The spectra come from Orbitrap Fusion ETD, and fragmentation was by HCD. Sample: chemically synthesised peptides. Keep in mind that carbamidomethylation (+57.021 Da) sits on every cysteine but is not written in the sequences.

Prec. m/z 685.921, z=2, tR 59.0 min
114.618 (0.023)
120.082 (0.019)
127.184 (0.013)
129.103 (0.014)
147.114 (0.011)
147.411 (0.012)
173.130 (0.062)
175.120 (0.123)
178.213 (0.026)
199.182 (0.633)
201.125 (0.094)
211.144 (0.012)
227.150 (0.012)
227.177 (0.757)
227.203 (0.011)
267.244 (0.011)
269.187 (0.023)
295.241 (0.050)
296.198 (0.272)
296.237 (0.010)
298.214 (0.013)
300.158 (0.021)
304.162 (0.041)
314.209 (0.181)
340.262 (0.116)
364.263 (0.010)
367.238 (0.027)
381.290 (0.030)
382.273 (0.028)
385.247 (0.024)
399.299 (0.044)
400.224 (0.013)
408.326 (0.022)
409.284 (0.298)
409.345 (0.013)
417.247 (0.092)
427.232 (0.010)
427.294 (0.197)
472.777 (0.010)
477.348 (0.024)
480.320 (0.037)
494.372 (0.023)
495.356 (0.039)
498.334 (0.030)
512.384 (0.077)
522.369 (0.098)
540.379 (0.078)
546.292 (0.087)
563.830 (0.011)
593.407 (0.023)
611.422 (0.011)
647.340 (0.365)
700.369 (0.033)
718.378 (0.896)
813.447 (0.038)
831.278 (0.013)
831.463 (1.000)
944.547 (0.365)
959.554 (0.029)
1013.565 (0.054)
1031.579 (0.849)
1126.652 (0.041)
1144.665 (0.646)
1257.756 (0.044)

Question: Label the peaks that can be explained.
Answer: 173.130 is internal-LS-CO, 175.120 is y1, 199.182 is a2, 201.125 is internal-LS, 227.177 is b2, 296.198 is internal-LLS-H2O, 298.214 is internal-LLA, 304.162 is y2, 314.209 is internal-LLS, 340.262 is b3, 385.247 is internal-SLLA, 399.299 is a4, 400.224 is y3-NH3, 409.284 is b4-H2O, 417.247 is y3, 427.294 is b4, 472.777 is y8^2, 512.384 is a5, 522.369 is b5-H2O, 540.379 is b5, 546.292 is y4, 563.830 is y10-H2O^2, 647.340 is y5, 700.369 is y6-H2O, 718.378 is y6, 813.447 is y7-H2O, 831.463 is y7, 944.547 is y8, 1013.565 is y9-H2O, 1031.579 is y9, 1126.652 is y10-H2O, 1144.665 is y10, 1257.756 is y11

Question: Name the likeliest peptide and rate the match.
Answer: LLLSLLATEIER
Confidence: 0.99

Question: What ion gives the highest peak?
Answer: That peak, m/z 831.463, is y7: the last 7 residues (LATEIER), charge 1+.